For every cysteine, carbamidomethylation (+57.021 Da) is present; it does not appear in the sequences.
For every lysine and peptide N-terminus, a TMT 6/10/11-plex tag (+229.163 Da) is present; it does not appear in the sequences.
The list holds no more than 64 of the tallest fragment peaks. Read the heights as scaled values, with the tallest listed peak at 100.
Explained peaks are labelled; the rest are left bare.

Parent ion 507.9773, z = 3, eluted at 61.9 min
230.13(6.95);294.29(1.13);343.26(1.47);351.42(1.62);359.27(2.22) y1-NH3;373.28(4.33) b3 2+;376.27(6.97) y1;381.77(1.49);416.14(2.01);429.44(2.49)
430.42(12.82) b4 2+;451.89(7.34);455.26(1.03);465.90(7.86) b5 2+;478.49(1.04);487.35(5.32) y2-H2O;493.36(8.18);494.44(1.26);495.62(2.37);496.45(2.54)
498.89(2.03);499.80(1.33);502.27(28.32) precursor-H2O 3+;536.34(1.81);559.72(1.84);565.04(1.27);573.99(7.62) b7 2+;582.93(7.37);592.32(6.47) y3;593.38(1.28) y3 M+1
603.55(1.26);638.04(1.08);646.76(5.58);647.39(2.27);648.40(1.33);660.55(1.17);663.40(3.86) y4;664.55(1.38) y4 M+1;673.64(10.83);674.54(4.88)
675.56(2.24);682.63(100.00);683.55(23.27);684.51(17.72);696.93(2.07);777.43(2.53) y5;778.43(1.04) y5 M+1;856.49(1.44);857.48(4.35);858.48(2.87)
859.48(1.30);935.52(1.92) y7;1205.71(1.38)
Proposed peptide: KGTNASEK
Match probability: 99%
Elemental formula: C57[13C]12H119N14[15N]3O20; Calculated monoisotopic mass: 1520.9131 Da; Error: -2.0 ppm; Matched intensity: 28%; Bonds covered: 5 of 7; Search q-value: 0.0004; Measured neutral mass: 1520.910 Da; Order taken from the database: G2-T3, S6-E7

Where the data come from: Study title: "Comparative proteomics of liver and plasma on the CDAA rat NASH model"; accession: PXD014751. Sample species: Rattus norvegicus. Sample conditions: strain: Han Wistar (RjHan:WI); time: 12 weeks on diet; diet: CDAA and CSAA animals mixed in one TMT plex. Proteins were digested with trypsin. Spectra were recorded on Orbitrap Fusion Lumos using CID fragmentation. MS2 resolution: low (0.5 m/z tolerance).